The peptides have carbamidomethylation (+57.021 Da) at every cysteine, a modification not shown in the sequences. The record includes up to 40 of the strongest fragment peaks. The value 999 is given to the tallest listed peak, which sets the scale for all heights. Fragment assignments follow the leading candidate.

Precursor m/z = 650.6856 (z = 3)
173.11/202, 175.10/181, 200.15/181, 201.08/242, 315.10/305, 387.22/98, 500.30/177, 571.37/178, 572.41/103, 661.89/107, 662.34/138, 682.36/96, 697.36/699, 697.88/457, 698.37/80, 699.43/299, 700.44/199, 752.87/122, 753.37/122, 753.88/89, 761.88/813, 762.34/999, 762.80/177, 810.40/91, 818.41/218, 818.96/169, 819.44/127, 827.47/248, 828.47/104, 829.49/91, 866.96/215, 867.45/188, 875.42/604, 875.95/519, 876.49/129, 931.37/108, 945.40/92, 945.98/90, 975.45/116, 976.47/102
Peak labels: none
Suggested sequence: unidentified
Precursor neutral mass: 1949.035 Da

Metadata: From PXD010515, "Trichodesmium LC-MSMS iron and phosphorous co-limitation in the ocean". The origin of the sample is Trichodesmium erythraeum IMS101. Proteins extracted, embedded in polyacrylamide tube gel, reduced, alkylated, trypsin digested, peptides extracted; label-free LC-MS/MS on Orbitrap Fusion. Sample details: strain: IMS101. Enzyme: trypsin. Note that the instrument was Orbitrap Fusion. MS2 resolution: low (0.5 m/z tolerance).